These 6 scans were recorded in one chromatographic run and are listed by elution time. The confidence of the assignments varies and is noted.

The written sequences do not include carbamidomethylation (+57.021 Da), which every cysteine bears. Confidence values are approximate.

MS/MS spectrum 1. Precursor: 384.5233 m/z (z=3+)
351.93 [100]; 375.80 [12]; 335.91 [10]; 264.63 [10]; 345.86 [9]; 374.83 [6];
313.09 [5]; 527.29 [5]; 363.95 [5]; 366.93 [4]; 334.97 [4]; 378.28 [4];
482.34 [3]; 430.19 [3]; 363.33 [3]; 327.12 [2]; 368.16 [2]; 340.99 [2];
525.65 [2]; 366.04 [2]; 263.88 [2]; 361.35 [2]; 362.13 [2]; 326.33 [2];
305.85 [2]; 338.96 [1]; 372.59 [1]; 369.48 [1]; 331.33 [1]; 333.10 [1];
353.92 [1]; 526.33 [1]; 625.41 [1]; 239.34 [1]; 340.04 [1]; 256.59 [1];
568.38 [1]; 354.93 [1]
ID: TSRVT[Phospho]PPASR, good; else TS[Phospho]RVTPPASR, speculative
Bonds covered: 2 of 9 | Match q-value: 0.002
Annotated peaks, assuming the first:
- y_4, 430.19
- y_8^2, 482.34
- y_6-H2O^2, 345.86
- b_3-H2O, 327.12
- y_5^2 or b_5-H3PO4^2, 264.63
- p-H3PO4^3, 351.93

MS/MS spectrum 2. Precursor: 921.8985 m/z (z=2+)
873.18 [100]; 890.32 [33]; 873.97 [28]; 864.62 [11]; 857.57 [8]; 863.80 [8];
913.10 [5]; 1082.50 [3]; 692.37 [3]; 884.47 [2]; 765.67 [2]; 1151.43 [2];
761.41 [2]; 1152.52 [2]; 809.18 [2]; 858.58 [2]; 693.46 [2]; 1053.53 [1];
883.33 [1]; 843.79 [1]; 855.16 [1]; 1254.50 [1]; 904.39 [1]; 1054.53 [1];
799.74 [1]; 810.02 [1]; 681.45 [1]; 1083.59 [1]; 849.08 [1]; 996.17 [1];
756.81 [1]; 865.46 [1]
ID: KRHS[Phospho]GDFGADAQGAMSK, good
Bonds covered: 2 of 16 | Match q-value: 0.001
Annotated peaks:
- y_7, 692.37
- y_11, 1082.50
- b_7-H2O, 890.32
- b_10-H3PO4, 1053.53
- p-H3PO4^2, 873.18
- p-H2O^2, 913.10
- y_7 M+1, 693.46
- y_11 M+1, 1083.59

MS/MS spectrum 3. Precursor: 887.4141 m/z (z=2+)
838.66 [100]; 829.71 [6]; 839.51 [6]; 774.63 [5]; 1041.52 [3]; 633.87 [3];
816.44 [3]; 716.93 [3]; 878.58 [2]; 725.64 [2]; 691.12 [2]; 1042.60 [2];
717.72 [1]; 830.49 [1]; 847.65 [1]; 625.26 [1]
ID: [Gln->pyro-Glu]-QDS[Phospho]NPKPKPSNEITR, good
Bonds covered: 4 of 14 | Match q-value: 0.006
Annotated peaks:
- y_7, 816.44
- y_9, 1041.52
- y_11^2, 633.87
- y_13^2, 774.63
- p-H3PO4^2, 838.66
- p-H2O^2, 878.58
- y_9 M+1, 1042.60

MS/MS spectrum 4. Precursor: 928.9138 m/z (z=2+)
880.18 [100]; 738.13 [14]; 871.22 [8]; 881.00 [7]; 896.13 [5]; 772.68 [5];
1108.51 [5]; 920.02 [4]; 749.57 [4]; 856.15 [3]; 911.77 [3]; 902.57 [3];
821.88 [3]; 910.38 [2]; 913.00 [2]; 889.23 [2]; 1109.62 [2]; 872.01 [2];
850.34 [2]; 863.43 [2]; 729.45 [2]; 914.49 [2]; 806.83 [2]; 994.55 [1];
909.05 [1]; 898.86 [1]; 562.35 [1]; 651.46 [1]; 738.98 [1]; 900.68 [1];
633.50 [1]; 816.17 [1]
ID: SQS[Phospho]PLRGGMTEAAQTDK, good; else S[Phospho]QSPLRGGMTEAAQTDK, speculative
Bonds covered: 2 of 16
Annotated peaks, assuming the first:
- y_11, 1108.51
- y_14^2, 738.13
- y_15-H3PO4^2, 772.68
- b_6-H3PO4, 651.46
- p-H3PO4^2, 880.18
- p-H2O^2, 920.02
- y_11 M+1, 1109.62

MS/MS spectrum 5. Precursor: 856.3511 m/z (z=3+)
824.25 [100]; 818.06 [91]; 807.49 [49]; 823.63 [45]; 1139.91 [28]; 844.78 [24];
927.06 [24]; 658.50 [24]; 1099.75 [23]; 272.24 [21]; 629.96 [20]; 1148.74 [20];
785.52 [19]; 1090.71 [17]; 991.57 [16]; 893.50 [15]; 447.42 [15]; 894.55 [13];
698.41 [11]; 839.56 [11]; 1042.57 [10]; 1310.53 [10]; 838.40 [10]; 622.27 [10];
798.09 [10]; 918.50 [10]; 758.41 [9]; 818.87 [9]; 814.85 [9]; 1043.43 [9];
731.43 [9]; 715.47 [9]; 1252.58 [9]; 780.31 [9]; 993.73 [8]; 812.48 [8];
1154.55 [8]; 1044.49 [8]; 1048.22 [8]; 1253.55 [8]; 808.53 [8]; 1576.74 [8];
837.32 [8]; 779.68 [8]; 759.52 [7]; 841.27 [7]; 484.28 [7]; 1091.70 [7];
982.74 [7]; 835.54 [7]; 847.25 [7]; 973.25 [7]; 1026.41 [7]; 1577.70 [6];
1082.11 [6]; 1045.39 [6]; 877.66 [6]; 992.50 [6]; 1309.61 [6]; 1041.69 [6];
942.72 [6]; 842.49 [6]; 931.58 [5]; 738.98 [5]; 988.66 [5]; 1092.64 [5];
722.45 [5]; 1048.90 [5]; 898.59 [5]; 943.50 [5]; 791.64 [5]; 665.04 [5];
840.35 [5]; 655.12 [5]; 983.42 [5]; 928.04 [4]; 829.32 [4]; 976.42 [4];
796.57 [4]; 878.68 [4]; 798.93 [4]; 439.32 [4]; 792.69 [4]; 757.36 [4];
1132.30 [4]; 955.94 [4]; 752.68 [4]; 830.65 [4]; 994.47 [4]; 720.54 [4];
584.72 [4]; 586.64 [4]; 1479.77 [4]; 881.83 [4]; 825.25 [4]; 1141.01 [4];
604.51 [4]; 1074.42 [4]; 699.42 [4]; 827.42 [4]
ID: VDGSNLEGGS[Phospho]QQGPST[Phospho]PPNTPDPR, tentative; else VDGSNLEGGS[Phospho]QQGPS[Phospho]TPPNTPDPR, tentative
Annotated peaks, assuming the first:
- y_4, 484.28
- y_7, 796.57
- y_8, 893.50
- y_8^2, 447.42
- y_9, 1074.42
- y_11^2, 629.96
- y_12^2, 658.50
- y_13^2, 722.45
- y_17^2, 927.06
- y_18^2, 991.57
- y_19^2, 1048.22
- b_7, 715.47
- b_12, 1252.58
- b_13, 1309.61
- b_20^2, 1042.57
- y_9-H3PO4, 976.42
- b_9-NH3, 812.48
- b_11-H3PO4, 1026.41
- b_12-H3PO4, 1154.55
- b_16-H3PO4, 1576.74
- b_20-H3PO4^2, 993.73
- y_2 or b_3, 272.24
- b_15-H3PO4^2 or b_7-NH3, 698.41
- b_22-H3PO4^2 or y_21-H3PO4^2, 1099.75
- y_21^2 or b_22^2, 1148.74
- p-H3PO4^3, 823.63
- b_12 M+1, 1253.55
- b_16-H3PO4 M+1, 1577.70

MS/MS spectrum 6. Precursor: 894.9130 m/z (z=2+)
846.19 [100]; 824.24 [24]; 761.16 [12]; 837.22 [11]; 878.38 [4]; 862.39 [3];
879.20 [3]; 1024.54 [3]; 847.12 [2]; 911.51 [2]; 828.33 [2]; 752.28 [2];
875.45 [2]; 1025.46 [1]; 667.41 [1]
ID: TS[Phospho]PGRADLPGSSSTFTK, tentative; else T[Phospho]SPGRADLPGSSSTFTK, speculative
Annotated peaks, assuming the first:
- y_10, 1024.54
- y_15^2, 761.16
- b_8, 878.38
- b_7-H3PO4, 667.41
- p-H3PO4^2, 846.19
- b_8 M+1, 879.20
- y_10 M+1, 1025.46

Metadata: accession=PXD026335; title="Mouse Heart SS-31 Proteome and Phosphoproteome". Organism of origin: Mus musculus. The study asks how aging changes the heart proteome and phosphoproteome in mice, and whether the mitochondria-targeted peptide elamipretide (SS-31) reverses these changes. Hearts from young mice, old mice, and old mice treated with elamipretide for 8 weeks were analysed by label-free shotgun proteomics. Sample conditions: material: heart; extract: phosphopeptide enrichment (Fe-IMAC); method: LTQ Orbitrap Velos, CID ion trap MS/MS. The protease used was trypsin. Fragmentation used: CID. Fragment m/z values are accurate only to about 0.5.